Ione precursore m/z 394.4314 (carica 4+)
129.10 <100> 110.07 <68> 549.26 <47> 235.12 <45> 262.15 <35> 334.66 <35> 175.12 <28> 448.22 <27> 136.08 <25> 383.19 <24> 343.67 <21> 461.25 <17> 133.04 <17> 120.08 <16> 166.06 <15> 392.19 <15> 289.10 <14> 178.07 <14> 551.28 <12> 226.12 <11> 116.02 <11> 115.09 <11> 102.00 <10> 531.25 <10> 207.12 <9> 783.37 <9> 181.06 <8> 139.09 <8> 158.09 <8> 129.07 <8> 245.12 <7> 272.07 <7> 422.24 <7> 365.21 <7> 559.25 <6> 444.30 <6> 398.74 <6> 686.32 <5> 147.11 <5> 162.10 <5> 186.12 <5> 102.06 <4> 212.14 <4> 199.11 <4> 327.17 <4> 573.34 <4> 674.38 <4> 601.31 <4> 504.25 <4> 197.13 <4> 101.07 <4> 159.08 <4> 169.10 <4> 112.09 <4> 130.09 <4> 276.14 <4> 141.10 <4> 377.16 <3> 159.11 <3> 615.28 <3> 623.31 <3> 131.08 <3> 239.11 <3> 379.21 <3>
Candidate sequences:
  C(cam)QIM(ox)KDPHTGESR: 99%
Monoisotopic mass: 1573.6977 Da
Mass error: -0.8 ppm
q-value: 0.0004
From protein: RRM domain-containing protein (NCU04164, V5IPH9)
Protein's organism: Neurospora crassa
Neutral mass: 1573.696 Da
Peak annotations:
Imm-H	110.07
y(5)	549.26
internal PH	235.12
y(2)	262.15
y(6)-H2O^2+	334.66
y(1)	175.12
y(4)	448.22
y(7)-H2O^2+	383.19
y(6)^2+	343.67
a(1)	133.04
y(7)^2+	392.19
b(2)	289.10
y(5)-H2O	531.25
internal PH-CO	207.12
y(7)	783.37
y(1)-NH3	158.09
y(2)-NH3	245.12
b(2)-NH3	272.07
y(6)	686.32
Imm-E	102.06
internal IM(ox)KD	504.25
Imm-Q	101.07
internal TG	159.08
Imm-R-NH3	112.09
internal M(ox)K	276.14
internal TG-CO	131.08
internal HT	239.11

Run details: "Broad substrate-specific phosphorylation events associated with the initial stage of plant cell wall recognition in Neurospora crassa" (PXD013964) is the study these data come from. Taxon: Neurospora crassa. Conditions of this sample: strain: FGSC 2489; genotype: wild type; medium: Vogel's salts, pre-grown on 2% sucrose; treatment: cellobiose; dose: 0.5%; time: 2 minute. Proteins were subjected to digestion with trypsin. Analysis was carried out on Q Exactive.